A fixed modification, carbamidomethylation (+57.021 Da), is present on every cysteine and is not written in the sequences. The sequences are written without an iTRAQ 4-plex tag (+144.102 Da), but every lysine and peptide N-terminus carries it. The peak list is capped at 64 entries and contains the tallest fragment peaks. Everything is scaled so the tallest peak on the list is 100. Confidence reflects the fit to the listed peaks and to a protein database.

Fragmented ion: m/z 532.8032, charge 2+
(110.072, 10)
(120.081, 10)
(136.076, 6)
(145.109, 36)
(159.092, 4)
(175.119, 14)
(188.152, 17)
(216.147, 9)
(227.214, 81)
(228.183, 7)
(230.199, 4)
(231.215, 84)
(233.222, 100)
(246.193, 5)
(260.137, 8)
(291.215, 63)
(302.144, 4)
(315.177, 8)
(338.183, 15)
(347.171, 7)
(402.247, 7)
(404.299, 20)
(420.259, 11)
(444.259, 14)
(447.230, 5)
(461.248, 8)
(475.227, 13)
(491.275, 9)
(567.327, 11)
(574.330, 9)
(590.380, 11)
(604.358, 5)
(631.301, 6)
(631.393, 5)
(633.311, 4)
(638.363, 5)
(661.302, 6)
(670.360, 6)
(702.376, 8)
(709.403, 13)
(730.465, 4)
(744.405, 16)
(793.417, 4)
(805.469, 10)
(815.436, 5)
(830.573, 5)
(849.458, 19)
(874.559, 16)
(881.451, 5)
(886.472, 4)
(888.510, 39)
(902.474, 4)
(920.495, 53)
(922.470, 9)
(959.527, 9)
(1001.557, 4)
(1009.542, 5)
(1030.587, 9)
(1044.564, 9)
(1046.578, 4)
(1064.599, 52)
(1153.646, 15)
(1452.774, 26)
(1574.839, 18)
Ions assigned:
| m/z | ion |
|---|---|
| 175.119 | y1 |
| 461.248 | y5 |
| 574.330 | y6 |
| 849.458 | y8 |
| 216.147 | b1 |
| 491.275 | b3 |
| 604.358 | b4 |
| 302.144 | y3-NH3 |
| 188.152 | a1 |
| 1064.599 | p |
| 120.081 | imm(F) |
| 145.109 | whole tag |
Top hit: AFQIAASGR
Confidence in the match: 0.70
Also possible: none found
Precursor neutral mass: 1063.592 Da

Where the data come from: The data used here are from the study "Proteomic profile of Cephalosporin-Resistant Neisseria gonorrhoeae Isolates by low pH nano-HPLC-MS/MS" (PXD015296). Sample source (organism): Neisseria gonorrhoeae. Conditions of this sample: material: cells; medium: GC agar; time: 20 h growth; extract: whole-cell lysate, tryptic peptides; itraq channels: reference strain ATCC 49226 (114) and three cephalosporin-resistant clinical isolates (115, 116, 117). The proteins had been digested by trypsin. Recorded on Q Exactive.